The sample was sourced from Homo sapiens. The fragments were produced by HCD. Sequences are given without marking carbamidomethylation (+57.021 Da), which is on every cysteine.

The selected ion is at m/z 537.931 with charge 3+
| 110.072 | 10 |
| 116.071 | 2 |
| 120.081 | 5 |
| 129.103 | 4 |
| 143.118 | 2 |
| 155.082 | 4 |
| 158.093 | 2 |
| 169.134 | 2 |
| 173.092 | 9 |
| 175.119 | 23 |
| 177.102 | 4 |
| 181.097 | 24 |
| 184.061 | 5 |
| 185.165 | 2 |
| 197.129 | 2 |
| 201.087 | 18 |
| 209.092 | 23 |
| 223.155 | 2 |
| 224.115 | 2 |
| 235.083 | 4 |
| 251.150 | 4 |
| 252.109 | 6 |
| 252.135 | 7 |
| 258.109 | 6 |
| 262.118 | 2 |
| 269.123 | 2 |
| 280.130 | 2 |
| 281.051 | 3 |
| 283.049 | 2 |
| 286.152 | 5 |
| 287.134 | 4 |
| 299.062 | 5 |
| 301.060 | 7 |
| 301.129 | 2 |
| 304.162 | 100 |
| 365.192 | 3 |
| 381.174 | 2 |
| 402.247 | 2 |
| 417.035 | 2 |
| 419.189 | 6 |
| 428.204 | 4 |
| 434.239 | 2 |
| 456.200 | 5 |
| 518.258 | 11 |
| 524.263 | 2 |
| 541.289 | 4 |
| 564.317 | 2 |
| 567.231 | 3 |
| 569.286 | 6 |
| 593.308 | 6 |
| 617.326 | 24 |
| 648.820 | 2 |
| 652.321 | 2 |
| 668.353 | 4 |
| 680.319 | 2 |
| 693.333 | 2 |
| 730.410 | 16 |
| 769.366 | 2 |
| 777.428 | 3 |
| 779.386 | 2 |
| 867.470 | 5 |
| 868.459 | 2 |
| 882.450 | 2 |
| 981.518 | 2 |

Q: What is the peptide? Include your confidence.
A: {"EPAEGFNHLVVDER": "99%"}

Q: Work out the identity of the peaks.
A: 110.072: imm. H | 120.081: imm. F | 158.093: y1-NH3 | 173.092: int. AE-CO | 175.119: y1 | 201.087: int. AE | 209.092: b2-H2O | 223.155: int. HL-CO | 224.115: int. NH-CO | 251.150: int. HL | 252.109: int. NH | 258.109: int. AEG | 262.118: int. FN | 280.130: b3-H2O | 286.152: y2-H2O | 287.134: y2-NH3 | 304.162: y2 | 365.192: int. NHL | 419.189: y3 | 434.239: y7 2+ | 456.200: int. GFNH | 518.258: y4 | 593.308: y10 2+ | 617.326: y5 | 648.820: y11-H2O 2+ | 730.410: y6 | 867.470: y7 | 981.518: y8

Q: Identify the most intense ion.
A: m/z 304.162 represents y2, namely the last 2 residues (ER), charge 1+.

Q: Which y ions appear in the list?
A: y1, y2, y3, y4, y5, y6, y7, y8 and y10.

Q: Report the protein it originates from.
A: Plexin-A4 (PLXNA4, Q9HCM2), residues 46 to 59.